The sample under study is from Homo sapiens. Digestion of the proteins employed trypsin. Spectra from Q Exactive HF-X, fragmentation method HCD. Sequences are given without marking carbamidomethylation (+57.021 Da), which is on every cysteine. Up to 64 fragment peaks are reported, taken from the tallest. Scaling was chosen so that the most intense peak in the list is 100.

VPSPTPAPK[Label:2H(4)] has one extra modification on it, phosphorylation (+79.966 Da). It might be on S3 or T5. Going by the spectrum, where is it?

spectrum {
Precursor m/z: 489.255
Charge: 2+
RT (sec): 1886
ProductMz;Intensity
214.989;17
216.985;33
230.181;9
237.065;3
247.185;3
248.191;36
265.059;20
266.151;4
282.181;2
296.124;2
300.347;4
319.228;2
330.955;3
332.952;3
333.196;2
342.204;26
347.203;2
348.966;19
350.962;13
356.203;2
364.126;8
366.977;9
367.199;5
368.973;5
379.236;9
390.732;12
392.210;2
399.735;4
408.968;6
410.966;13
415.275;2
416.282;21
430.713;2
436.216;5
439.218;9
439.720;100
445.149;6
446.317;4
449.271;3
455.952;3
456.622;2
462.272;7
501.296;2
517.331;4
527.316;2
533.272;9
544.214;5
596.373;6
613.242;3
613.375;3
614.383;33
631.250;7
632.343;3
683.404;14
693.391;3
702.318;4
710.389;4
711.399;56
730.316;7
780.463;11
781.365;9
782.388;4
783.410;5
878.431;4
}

The modified residue is S3: VPS[Phospho]PTPAPK[Label:2H(4)]. When tested against b3 at 364.126, y5 at 517.331 and y6 at 614.383, the placement at S3 holds and the placement at T5 does not.

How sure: 99%
Fragment annotation:
  248.191 y2
  319.228 y3
  416.282 y4
  517.331 y5
  614.383 y6
  878.431 y8
  439.720 y8++
  364.126 b3
  730.316 b7
  230.181 y2-H2O
  596.373 y6-H2O
  683.404 y7-H3PO4
  342.204 y7-H3PO4++
  780.463 y8-H3PO4
  390.732 y8-H3PO4++
  430.713 y8-H2O++
  266.151 b3-H3PO4
  544.214 b5-H2O
  632.343 b7-H3PO4
  702.318 a7
  237.065 int. PS[Phospho]-CO
  265.059 int. PS[Phospho]
  367.199 int. PTPA
  631.250 int. PS[Phospho]PTPA